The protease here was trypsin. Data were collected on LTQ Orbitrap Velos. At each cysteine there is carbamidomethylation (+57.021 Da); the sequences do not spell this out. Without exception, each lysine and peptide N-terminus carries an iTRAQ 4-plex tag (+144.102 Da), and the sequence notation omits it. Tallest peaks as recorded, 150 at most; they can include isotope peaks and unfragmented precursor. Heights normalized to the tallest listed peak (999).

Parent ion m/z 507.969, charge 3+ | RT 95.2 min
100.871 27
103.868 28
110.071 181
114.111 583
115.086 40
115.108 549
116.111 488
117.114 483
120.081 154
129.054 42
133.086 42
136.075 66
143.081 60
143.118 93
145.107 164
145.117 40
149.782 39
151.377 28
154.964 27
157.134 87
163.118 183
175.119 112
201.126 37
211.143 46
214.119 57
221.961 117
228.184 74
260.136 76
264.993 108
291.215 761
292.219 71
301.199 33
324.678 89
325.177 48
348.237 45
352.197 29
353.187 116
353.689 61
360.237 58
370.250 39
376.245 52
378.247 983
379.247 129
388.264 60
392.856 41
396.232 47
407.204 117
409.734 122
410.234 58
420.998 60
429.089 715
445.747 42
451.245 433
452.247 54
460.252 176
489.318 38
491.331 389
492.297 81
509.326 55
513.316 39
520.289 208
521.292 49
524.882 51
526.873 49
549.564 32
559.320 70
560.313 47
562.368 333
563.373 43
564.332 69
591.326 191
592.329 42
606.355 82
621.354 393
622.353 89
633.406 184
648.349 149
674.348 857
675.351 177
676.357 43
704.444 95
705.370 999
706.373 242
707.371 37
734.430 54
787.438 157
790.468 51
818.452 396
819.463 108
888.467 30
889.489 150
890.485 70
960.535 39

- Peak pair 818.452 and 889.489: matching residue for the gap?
  The difference is 71.037, which corresponds to alanine (A), residue mass 71.037.

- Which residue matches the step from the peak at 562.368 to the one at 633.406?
  The two peaks differ by 71.038; this matches alanine (A), residue mass 71.037.

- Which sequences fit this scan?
  DFLAGGIAAAISK
ID confidence: confident

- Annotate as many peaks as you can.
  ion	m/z
y1	291.215
y2	378.247
y3	491.331
y4	562.368
y5	633.406
y6	704.444
b1	260.136
b2	407.204
b3	520.289
b4	591.326
b5	648.349
b6	705.370
b7	818.452
b8	889.489
b9	960.535
y2-H2O	360.237
a3	492.297
AA-CO internal	115.086
AA internal	143.081
IS internal	201.126
AAA internal	214.119
imm(F)	120.081
reporter	114.111
reporter	115.108
reporter	116.111
reporter	117.114
y1 13C	292.219
y2 13C	379.247
b3 13C	521.292
y4 13C	563.373
b4 13C	592.329
b6 13C	706.373
b6 13C2	707.371
b7 13C	819.463
b8 13C	890.485